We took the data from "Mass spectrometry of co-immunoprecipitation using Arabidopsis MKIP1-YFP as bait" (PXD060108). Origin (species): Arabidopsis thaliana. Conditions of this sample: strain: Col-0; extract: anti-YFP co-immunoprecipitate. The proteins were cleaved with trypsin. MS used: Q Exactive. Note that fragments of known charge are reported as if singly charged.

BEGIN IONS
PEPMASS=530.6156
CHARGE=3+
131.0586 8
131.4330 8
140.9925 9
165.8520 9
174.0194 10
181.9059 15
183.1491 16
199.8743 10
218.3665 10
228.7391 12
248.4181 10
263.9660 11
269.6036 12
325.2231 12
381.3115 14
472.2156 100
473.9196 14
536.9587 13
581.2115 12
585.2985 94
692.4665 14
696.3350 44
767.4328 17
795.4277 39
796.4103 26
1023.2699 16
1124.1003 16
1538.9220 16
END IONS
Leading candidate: RAEDIPLVSEWFK, 90%
Modifications: none; Molecular formula: C74H112N18O21; Calculated monoisotopic mass: 1588.8249 Da; Backbone bonds with an ion: 4 of 12; Precursor neutral mass: 1588.825 Da; Stretches of unproven order: R1-D4, P6-L7, S9-K13
Assigned peaks:
b4 472.2156
b5 585.2985
y5 696.3350
b7 795.4277